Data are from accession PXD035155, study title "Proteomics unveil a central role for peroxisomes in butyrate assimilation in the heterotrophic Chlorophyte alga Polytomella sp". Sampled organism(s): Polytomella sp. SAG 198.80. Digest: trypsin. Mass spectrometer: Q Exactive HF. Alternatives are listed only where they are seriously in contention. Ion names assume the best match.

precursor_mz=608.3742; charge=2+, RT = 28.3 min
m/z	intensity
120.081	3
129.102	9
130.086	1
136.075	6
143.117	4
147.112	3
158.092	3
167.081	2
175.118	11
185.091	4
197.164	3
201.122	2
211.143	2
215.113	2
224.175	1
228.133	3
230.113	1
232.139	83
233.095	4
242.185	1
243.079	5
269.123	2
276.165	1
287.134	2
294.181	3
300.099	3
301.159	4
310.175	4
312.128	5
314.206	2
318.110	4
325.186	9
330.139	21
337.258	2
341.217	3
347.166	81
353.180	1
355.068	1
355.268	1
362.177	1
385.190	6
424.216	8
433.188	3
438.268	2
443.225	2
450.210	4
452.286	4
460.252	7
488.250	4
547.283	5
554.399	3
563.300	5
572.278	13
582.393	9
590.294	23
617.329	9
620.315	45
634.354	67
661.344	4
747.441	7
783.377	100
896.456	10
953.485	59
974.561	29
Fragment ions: 147.112 = y1 +K | 310.175 = y2 +Y | 424.216 = y3 +N | 634.354 = y5 +PL | 747.441 = y6 +I | 974.561 = y8 +LN | 242.185 = b2 +KL | 355.268 = b3 +L | 582.393 = b5 +NI | 129.102 = y1-H2O | 130.086 = y1-NH3 | 617.329 = y5-NH3 | 224.175 = b2-H2O | 337.258 = b3-H2O | 452.286 = b4-NH3 | 554.399 = a5 | 325.186 = int. NIP | 341.217 = int. LLN | 438.268 = int. LNIP | 488.250 = int. PLNY | 136.075 = imm(Y)
Candidate sequences: {"KLLNIPLNYK": "very strong"}
Chemical formula: C58H98N14O14
Calculated mass: 1214.7387 Da
Precursor error: -4.0 ppm
Backbone bonds with an ion: 7 of 9
From protein: Phosphoserine aminotransferase (PPAR00522_LOCUS22059, A0A7S0VRF6)
Order taken from the database: K1-L2, P6-L7